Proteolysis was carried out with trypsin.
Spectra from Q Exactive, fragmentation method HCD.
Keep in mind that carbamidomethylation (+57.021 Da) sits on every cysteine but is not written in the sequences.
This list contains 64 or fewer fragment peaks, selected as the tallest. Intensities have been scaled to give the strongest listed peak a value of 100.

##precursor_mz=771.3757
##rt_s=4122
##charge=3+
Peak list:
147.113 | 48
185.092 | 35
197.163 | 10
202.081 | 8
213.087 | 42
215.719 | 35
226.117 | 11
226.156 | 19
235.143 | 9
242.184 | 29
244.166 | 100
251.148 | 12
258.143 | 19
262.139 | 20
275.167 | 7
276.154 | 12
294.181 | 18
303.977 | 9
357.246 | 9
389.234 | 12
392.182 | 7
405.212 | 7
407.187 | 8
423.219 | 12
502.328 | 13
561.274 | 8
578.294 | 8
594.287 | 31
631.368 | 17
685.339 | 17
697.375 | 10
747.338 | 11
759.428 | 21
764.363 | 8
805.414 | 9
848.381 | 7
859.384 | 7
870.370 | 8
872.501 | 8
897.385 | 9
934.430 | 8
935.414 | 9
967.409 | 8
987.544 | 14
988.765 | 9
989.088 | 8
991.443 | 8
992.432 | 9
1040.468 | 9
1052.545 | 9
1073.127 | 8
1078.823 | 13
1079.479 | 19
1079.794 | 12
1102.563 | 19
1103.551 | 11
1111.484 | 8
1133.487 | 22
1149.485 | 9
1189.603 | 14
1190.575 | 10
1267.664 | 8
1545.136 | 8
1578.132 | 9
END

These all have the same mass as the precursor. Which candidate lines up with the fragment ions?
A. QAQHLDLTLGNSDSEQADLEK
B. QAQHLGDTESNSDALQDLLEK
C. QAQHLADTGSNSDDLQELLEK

(C)

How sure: 99%
Assignments:
ion	m/z
y1	147.11
y2	276.15
y3	389.23
y4	502.33
y5	631.37
y6	759.43
y7	872.50
y8	987.54
y9	1102.56
y10	1189.60
b5	578.29
b7	764.36
y2-H2O	258.14
y16-NH3++	859.38
b5-NH3	561.27
b7-NH3	747.34
b8-NH3	848.38
b10-H2O	991.44
b10-NH3	992.43
b17-NH3++	897.39